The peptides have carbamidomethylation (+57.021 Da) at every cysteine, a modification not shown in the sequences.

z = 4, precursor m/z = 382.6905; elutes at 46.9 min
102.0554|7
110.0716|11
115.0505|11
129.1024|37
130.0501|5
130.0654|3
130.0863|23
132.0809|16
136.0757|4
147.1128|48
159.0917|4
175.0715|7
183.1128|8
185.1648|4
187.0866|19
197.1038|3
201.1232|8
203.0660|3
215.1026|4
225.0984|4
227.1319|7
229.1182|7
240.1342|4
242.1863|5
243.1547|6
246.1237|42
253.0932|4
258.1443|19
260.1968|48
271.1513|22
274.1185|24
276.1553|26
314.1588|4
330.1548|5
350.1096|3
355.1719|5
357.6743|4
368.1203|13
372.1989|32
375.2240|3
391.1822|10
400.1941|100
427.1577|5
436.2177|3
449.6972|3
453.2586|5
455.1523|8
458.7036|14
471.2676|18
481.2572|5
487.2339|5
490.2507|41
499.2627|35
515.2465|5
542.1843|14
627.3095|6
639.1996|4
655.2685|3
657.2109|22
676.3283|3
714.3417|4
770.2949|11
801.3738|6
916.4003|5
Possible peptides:
1. RGGEVLDSSHDDIK (confidence 0.99)
Modified residues: none
Molecular formula: C62H102N20O25
Bonds covered: 11 of 13
Neutral mass: 1526.733 Da
Explained peaks: b4 = 400.1941, y2 = 260.1968, y1 = 147.1128, y4 = 490.2507, y1-H2O = 129.1024, b5 = 499.2627, a4 = 372.1989, y1-NH3 = 130.0863, b3 = 271.1513, a5 = 471.2676, y8 2+ = 458.7036, int HDD = 368.1203, int GG = 115.0505, immonium H = 110.0716, int SHDD = 455.1523, int EV-CO = 201.1232, int EV = 229.1182, immonium E = 102.0554, int SS = 175.0715, y7 = 801.3738, a3 = 243.1547, y5 = 627.3095, y8 = 916.4003, y2-H2O = 242.1863, y9 2+ = 515.2465, int DSSH = 427.1577, int HD = 253.0932, y6 2+ = 357.6743, y6 = 714.3417, y5 2+ = 314.1588, int SH = 225.0984, b2-NH3 = 197.1038, y3 = 375.2240, y8-H2O 2+ = 449.6972, int DS = 203.0660

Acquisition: The sample material stems from Homo sapiens. Recorded for this sample: material: colorectal tissue, microdissected cells (FFPE); clinical group: adenoma. The sample was digested using trypsin. The fragments were produced by HCD.